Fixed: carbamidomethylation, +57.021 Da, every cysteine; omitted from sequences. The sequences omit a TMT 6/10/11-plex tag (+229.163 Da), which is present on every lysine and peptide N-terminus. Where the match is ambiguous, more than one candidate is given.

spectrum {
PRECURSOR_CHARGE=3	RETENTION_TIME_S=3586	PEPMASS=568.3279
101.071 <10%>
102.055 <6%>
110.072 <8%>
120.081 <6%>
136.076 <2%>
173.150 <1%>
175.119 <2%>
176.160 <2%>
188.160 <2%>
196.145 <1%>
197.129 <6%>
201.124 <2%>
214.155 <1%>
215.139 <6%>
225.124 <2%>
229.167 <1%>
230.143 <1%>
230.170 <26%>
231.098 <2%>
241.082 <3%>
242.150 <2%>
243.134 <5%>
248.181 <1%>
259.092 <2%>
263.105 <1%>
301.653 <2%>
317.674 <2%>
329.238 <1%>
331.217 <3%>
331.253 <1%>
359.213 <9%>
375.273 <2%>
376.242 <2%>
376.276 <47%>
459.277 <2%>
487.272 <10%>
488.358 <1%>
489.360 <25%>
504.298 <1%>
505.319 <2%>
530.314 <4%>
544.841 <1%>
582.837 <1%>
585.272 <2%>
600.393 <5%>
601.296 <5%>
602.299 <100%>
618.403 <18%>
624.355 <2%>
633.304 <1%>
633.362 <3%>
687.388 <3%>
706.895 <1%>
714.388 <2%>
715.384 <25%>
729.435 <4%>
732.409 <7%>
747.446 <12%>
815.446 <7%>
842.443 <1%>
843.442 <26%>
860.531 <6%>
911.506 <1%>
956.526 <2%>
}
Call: EQDLQLEELK, probability 0.99
PTMs: only the fixed ones
Formula: C69[13C]8H129N15[15N]2O25
Theoretical neutral mass: 1701.9555 Da
Explained intensity: 82%
Backbone bonds with an ion: 9 of 9
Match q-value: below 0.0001
Measured neutral mass: 1701.962 Da
Residues whose order the peaks leave open: none
Peak labels: 376.28 = y1 | 489.36 = y2 | 618.40 = y3 | 747.45 = y4 | 860.53 = y5 | 359.21 = b1 | 487.27 = b2 | 602.30 = b3 | 715.38 = b4 | 843.44 = b5 | 956.53 = b6 | 600.39 = y3-H2O | 729.44 = y4-H2O | 585.27 = b3-NH3 | 331.22 = a1 | 459.28 = a2 | 687.39 = a4 | 815.45 = a5 | 214.16 = LQ-CO internal | 215.14 = LE-CO internal | 225.12 = LE-H2O internal | 231.10 = EE-CO internal | 241.08 = EE-H2O internal | 242.15 = LQ internal | 243.13 = LE internal | 259.09 = EE internal | 101.07 = imm(Q) | 102.06 = imm(E) | 230.17 = whole tag

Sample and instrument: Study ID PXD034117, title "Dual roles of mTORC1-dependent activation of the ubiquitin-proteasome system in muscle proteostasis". Taxon: Mus musculus. The sample: material: skeletal muscle. Digestion: trypsin. The data come from Q Exactive HF.